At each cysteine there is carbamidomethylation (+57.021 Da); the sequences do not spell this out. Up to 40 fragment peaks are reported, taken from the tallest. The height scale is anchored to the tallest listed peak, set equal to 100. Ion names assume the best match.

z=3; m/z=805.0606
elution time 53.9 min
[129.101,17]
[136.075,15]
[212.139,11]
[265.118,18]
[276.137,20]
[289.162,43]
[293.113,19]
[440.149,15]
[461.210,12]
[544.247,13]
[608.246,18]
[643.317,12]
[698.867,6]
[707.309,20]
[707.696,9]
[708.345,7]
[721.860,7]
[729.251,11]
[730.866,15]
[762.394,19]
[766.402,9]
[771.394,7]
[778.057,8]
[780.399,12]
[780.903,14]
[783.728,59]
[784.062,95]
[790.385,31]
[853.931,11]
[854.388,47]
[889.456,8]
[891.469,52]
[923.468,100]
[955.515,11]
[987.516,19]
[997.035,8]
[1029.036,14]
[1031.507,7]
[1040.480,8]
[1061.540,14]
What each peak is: 289.162 y2, 461.210 y4, 608.246 y5, 707.309 y6, 854.388 y7, 1040.480 y9, 923.468 y16++, 987.516 y17++, 707.696 y18+++, 293.113 b2, 440.149 b3, 730.866 b12++, 780.399 b13++, 853.931 b14++, 544.247 y5-CH4SO, 643.317 y6-CH4SO, 790.385 y7-CH4SO, 889.456 y8-CH4SO, 891.469 y16-CH4SO++, 955.515 y17-CH4SO++, 721.860 b12-H2O++, 771.394 b13-H2O++, 265.118 a2, 783.728 p-CH4SO+++, 276.137 internal-M(+15.99)K, 136.075 imm(Y), 780.903 b13++ iso1, 784.062 p-CH4SO+++ iso1
Best match: YEM(+15.99)KPIRVPENSVFVM(+15.99)GDNR
Probability: 0.99
Other contenders: none close
Mods: oxidation on M3 and oxidation on M16; Monoisotopic mass: 2412.1566 Da; Precursor mass error: +1.4 ppm; Share of listed intensity explained: 84%; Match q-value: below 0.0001

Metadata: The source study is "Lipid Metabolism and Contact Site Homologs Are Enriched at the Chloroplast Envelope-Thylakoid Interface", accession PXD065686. The sample was sourced from Lathyrus oleraceus. The sample: material: chloroplast membrane fraction; extract: sucrose gradient membrane fraction, in-gel tryptic digest. Peptides were produced with trypsin as the protease. MS used: Orbitrap Eclipse.